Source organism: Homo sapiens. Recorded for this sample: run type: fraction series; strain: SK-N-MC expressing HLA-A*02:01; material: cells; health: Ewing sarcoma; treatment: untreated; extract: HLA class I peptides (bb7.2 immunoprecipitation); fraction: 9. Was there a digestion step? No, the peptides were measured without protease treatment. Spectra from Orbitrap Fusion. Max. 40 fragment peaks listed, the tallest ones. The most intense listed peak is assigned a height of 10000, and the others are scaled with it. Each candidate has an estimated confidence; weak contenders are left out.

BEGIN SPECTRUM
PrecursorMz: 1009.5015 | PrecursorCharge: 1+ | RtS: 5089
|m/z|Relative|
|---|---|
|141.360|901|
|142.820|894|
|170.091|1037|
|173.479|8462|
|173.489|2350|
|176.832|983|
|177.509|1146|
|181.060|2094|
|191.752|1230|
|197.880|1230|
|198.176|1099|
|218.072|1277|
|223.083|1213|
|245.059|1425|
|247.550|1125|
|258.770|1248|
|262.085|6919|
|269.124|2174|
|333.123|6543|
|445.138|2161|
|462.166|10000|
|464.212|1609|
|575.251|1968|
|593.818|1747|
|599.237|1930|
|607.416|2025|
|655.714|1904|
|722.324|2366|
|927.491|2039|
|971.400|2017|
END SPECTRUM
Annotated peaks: 262.085: b2, 269.124: b3-64, 333.123: b3, 445.138: b4-17, 462.166: b4, 575.251: b5, 722.324: b6
Likeliest peptide: NM[Oxidation]AELFAVV (prob. 0.99)
Modified residues: oxidation on M2; Monoisotopic mass: 1008.4950 Da; Precursor error: -0.8 ppm; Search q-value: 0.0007; Protein match: Vacuolar protein sorting-associated protein 28 homolog (VPS28, Q9UK41); Organism: Homo sapiens; Stretches of unproven order: N1-M2, A7-V9